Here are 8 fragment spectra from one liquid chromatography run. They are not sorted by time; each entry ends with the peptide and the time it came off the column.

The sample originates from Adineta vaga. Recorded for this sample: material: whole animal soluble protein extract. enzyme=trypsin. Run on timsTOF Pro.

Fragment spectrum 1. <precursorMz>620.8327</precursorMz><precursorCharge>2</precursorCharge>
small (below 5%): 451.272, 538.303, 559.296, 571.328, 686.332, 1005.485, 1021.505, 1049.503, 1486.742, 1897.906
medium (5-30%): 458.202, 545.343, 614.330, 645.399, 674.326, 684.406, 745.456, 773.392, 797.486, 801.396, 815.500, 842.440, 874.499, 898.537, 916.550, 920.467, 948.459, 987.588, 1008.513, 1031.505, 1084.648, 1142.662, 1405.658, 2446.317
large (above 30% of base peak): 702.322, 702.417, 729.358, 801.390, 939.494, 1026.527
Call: TISPLDYLYR - 99%
Explained peaks:
y8: 1026.527
y7: 939.494
y5: 729.358
y6: 842.440
y4: 614.330
y8-H2O: 1008.513
Eluted at 72.0 min

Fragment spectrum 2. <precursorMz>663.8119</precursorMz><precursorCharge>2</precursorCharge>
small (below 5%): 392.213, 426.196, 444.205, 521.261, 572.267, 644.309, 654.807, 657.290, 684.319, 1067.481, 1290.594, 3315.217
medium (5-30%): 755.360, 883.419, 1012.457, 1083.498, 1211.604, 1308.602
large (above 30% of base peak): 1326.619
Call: DKAEQAYETGSK - 99%
Explained peaks:
precursor: 1326.619
y7: 755.360
y8: 883.419
y9: 1012.457
y10: 1083.498
y11: 1211.604
y6: 684.319
y5: 521.261
precursor-H2O 2+: 654.807
b5: 572.267
y4: 392.213
b4-H2O: 426.196
b4: 444.205
Eluted at 3.1 min

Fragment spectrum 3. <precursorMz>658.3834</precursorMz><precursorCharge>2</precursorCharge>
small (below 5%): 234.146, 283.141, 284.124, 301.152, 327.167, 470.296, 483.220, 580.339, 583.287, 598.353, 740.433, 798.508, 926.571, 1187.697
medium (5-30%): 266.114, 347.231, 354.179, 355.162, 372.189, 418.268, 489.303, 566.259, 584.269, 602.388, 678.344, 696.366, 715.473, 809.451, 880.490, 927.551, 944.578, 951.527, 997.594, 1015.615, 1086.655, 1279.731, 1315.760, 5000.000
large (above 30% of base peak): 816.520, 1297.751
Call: QTAAQTILAALSK - 99%
Explained peaks:
y8: 816.520
y6: 602.388
y9: 944.578
y11: 1086.655
y7: 715.473
y10: 1015.615
y5: 489.303
y4: 418.268
y9-NH3: 927.551
b10-H2O: 951.527
b4-NH3: 355.162
b7-H2O: 696.366
b9-H2O: 880.490
y3: 347.231
b4: 372.189
precursor: 1315.760
b8-H2O: 809.451
b6-NH3: 584.269
b4-H2O: 354.179
b3-NH3: 284.124
y2: 234.146
y9-H2O: 926.571
y12: 1187.697
b3-H2O: 283.141
b6-H2O: 583.287
y8-H2O: 798.508
b3: 301.152
b5-NH3: 483.220
Eluted at 71.7 min

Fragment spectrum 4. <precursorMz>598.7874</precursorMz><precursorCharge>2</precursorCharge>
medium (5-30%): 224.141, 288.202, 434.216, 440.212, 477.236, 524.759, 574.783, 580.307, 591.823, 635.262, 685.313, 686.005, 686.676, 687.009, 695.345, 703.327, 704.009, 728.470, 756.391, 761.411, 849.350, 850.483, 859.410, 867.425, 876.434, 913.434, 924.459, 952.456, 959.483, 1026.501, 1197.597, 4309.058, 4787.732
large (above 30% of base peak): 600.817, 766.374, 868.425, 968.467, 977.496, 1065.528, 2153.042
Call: MPTTGEEYLR - 99%
Explained peaks:
y9: 1065.528
y6: 766.374
y8: 968.467
y7 iso1: 868.425
y7: 867.425
y2: 288.202
y9-NH3 2+: 524.759
y7 2+: 434.216
y4: 580.307
Eluted at 34.2 min

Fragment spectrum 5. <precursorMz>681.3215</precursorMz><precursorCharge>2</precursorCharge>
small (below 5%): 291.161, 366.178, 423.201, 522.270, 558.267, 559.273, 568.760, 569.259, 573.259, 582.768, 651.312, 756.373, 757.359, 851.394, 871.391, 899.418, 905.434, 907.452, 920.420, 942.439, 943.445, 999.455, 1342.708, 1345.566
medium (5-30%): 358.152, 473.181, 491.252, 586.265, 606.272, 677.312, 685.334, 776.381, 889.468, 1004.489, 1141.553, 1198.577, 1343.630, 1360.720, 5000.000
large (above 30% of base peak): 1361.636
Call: YGHDLVADAESGK - 99%
Explained peaks:
precursor: 1361.636
y11: 1141.553
y7: 677.312
y12: 1198.577
y8: 776.381
b6: 685.334
y10: 1004.489
y9: 889.468
b5: 586.265
b4: 473.181
b3: 358.152
y6: 606.272
y5: 491.252
b8: 871.391
b7: 756.373
HDL internal: 366.178
a5: 558.267
b9: 942.439
GHDL internal: 423.201
Eluted at 25.6 min

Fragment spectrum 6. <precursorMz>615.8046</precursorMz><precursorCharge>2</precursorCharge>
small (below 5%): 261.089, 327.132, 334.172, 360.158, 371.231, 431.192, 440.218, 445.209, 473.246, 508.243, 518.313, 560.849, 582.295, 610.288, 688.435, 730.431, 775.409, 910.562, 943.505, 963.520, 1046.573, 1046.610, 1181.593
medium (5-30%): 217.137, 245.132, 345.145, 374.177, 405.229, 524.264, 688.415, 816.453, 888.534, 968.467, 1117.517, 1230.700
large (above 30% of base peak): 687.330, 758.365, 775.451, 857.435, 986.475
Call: LMEVAYFMAR - 99%
Explained peaks:
y6: 758.365
y8: 986.475
y5: 687.330
y7: 857.435
y4: 524.264
y9: 1117.517
y8-H2O: 968.467
b3: 374.177
a2: 217.137
b2: 245.132
b4: 473.246
MEV internal: 360.158
ME internal: 261.089
Eluted at 67.8 min

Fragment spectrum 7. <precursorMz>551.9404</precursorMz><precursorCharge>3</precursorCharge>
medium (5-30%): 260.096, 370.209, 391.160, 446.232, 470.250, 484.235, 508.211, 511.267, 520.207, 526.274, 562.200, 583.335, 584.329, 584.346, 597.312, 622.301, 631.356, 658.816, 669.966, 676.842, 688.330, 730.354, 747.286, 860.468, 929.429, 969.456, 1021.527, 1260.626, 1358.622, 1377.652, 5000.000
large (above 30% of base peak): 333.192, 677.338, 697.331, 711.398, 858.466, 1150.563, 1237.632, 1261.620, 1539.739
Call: IFDQEYFQLHWK - 99%
Explained peaks:
y8: 1150.563
y6: 858.466
y2: 333.192
y5: 711.398
y9-NH3: 1261.620
y10 2+: 697.331
y3: 470.250
y7: 1021.527
FDQE internal: 520.207
y9-H2O: 1260.626
FDQ internal: 391.160
y10-H2O 2+: 688.330
y4: 583.335
y7 2+: 511.267
FQLH internal: 526.274
Eluted at 70.2 min

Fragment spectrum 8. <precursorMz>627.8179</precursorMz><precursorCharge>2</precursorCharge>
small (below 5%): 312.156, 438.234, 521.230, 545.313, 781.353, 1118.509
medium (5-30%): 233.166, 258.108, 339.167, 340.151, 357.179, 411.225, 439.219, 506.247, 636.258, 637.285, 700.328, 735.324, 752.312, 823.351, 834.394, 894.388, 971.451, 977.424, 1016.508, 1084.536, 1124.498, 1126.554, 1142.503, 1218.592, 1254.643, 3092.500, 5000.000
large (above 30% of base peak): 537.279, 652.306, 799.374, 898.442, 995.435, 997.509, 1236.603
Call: QEVVFDYAQR - 90%
Explained peaks:
y6: 799.374
y7: 898.442
y5: 652.306
y8: 997.509
y4: 537.279
b3: 357.179
y9: 1126.554
b3-H2O: 339.167
b3-NH3: 340.151
b2: 258.108
b4-NH3: 439.219
b6-H2O: 700.328
b4-H2O: 438.234
Eluted at 41.3 min